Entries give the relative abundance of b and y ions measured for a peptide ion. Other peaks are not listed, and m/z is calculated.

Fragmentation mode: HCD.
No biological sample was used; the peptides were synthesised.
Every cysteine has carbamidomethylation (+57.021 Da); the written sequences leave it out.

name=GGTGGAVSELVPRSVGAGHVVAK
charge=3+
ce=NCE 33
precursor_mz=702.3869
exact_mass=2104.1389
1. (115.050 3) (b2)
2. (147.113 14) (y1)
3. (159.113 3) (y3(2+))
4. (216.098 21) (b3)
5. (218.150 8) (y2)
6. (273.119 6) (b4)
7. (317.218 17) (y3)
8. (401.178 11) (b6)
9. (416.287 5) (y4)
10. (500.246 5) (b7)
11. (589.344 29) (y12(2+))
12. (638.878 15) (y13(2+))
13. (695.420 26) (y14(2+))
14. (738.426 4) (y8)
15. (759.941 18) (y15(2+))
16. (803.457 100) (y16(2+))
17. (852.991 52) (y17(2+))
18. (888.510 23) (y18(2+))
19. (917.021 34) (y19(2+))
20. (945.531 29) (y20(2+))
21. (1177.680 6) (y12)
$$$$

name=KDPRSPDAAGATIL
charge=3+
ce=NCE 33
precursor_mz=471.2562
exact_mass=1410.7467
1. (132.102 100) (y1)
2. (244.129 32) (b2)
3. (245.186 16) (y2)
4. (341.188 4) (b6(2+))
5. (398.701 4) (b7(2+))
6. (434.220 9) (b8(2+))
7. (469.738 21) (b9(2+))
8. (498.249 46) (b10(2+))
9. (533.767 78) (b11(2+))
10. (584.291 52) (b12(2+))
11. (640.833 4) (b13(2+))
12. (642.333 1) (y13(2+))
13. (796.395 4) (b7)
14. (867.432 4) (b8)
15. (938.469 4) (b9)
16. (995.490 4) (b10)
17. (1066.528 4) (b11)
18. (1167.575 1) (b12)
$$$$

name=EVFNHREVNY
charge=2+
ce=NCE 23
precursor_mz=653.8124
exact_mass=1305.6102
1. (182.081 3) (y1)
2. (229.118 17) (b2)
3. (296.124 22) (y2)
4. (376.187 6) (b3)
5. (395.193 3) (y3)
6. (456.720 5) (b7(2+))
7. (466.223 14) (y7(2+))
8. (490.230 4) (b4)
9. (506.254 36) (b8(2+))
10. (539.757 81) (y8(2+))
11. (563.275 100) (b9(2+))
12. (589.291 21) (y9(2+))
13. (627.289 8) (b5)
14. (680.336 19) (y5)
15. (783.390 6) (b6)
16. (817.395 26) (y6)
17. (912.432 5) (b7)
18. (931.438 27) (y7)
19. (1011.501 23) (b8)
20. (1078.506 33) (y8)
$$$$

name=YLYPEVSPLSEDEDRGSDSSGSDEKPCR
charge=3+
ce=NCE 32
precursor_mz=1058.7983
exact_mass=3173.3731
1. (175.119 6) (y1)
2. (277.155 100) (b2)
3. (432.202 11) (y3)
4. (440.218 9) (b3)
5. (560.297 15) (y4)
6. (561.746 2) (y10(2+))
7. (666.313 1) (b5)
8. (689.340 32) (y5)
9. (765.382 3) (b6)
10. (769.337 15) (y14(2+))
11. (826.850 5) (y15(2+))
12. (891.371 17) (y16(2+))
13. (948.420 3) (y8)
14. (948.885 5) (y17(2+))
15. (1013.406 4) (y18(2+))
16. (1035.452 3) (y9)
17. (1056.922 11) (y19(2+))
18. (1113.464 6) (y20(2+))
19. (1122.484 26) (y10)
20. (1161.991 62) (y21(2+))
21. (1205.507 57) (y22(2+))
22. (1255.041 35) (y23(2+))
23. (1319.562 14) (y24(2+))
24. (1368.089 88) (y25(2+))
25. (1381.565 2) (y13)
26. (1449.620 11) (y26(2+))
27. (1537.666 3) (y14)
$$$$

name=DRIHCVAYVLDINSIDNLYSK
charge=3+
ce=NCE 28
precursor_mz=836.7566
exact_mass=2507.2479
1. (147.113 3) (y1)
2. (234.145 11) (y2)
3. (341.658 12) (b5(2+))
4. (385.219 1) (b3)
5. (391.192 16) (b6(2+))
6. (397.208 12) (y3)
7. (426.711 67) (b7(2+))
8. (508.243 96) (b8(2+))
9. (510.292 5) (y4)
10. (522.278 9) (b4)
11. (527.264 1) (y9(2+))
12. (557.777 65) (b9(2+))
13. (583.806 1) (y10(2+))
14. (614.319 14) (b10(2+))
15. (624.335 8) (y5)
16. (671.832 100) (b11(2+))
17. (682.309 4) (b5)
18. (728.374 11) (b12(2+))
19. (739.362 20) (y6)
20. (781.377 7) (b6)
21. (785.396 11) (b13(2+))
22. (828.912 11) (b14(2+))
23. (852.414 33) (b7)
24. (939.478 27) (y8)
25. (942.967 1) (b16(2+))
26. (999.989 3) (b17(2+))
27. (1015.478 20) (b8)
28. (1053.521 48) (y9)
29. (1056.531 5) (b18(2+))
30. (1114.546 20) (b9)
31. (1138.062 1) (b19(2+))
32. (1166.605 14) (y10)
33. (1227.630 5) (b10)
34. (1281.632 30) (y11)
35. (1342.657 9) (b11)
36. (1394.716 18) (y12)
37. (1493.785 3) (y13)
$$$$

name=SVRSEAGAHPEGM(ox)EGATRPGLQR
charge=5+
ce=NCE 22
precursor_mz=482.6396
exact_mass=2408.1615
1. (175.119 1) (y1)
2. (187.108 3) (b2)
3. (280.145 3) (b5(2+))
4. (285.672 2) (y5(2+))
5. (315.664 3) (b6(2+))
6. (319.186 2) (y9(3+))
7. (362.200 2) (y10(3+))
8. (363.722 1) (y6(2+))
9. (393.523 4) (b12(3+))
10. (411.212 6) (y11(3+))
11. (414.246 30) (y7(2+))
12. (442.535 16) (b13(3+))
13. (448.223 4) (b9(2+))
14. (449.764 56) (y8(2+))
15. (478.275 100) (y9(2+))
16. (485.549 27) (b14(3+))
17. (504.556 13) (b15(3+))
18. (505.584 6) (y14(3+))
19. (528.235 1) (b16(3+))
20. (542.797 57) (y10(2+))
21. (559.283 6) (b5)
22. (561.270 5) (b11(2+))
23. (570.336 2) (y5)
24. (574.950 1) (y16(3+))
25. (589.781 67) (b12(2+))
26. (593.957 14) (y17(3+))
27. (617.636 7) (y18(3+))
28. (644.825 2) (y12(2+))
29. (663.299 45) (b13(2+))
30. (665.310 2) (b20(3+))
31. (727.820 5) (b14(2+))
32. (756.331 5) (b15(2+))
33. (757.873 2) (y14(2+))
34. (758.379 3) (b8)
35. (895.438 1) (b9)
$$$$

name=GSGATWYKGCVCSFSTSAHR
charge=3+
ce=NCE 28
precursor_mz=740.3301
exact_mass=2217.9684
1. (175.119 40) (y1)
2. (202.082 8) (b3)
3. (273.119 12) (b4)
4. (374.167 12) (b5)
5. (470.247 32) (y4)
6. (526.733 37) (y9(2+))
7. (571.295 40) (y5)
8. (584.266 12) (b11(2+))
9. (658.327 100) (y6)
10. (684.793 10) (y12(2+))
11. (723.310 12) (b7)
12. (748.840 54) (y13(2+))
13. (805.395 52) (y7)
14. (830.372 71) (y14(2+))
15. (892.427 92) (y8)
16. (923.412 94) (y15(2+))
17. (973.935 86) (y16(2+))
18. (1052.458 62) (y9)
$$$$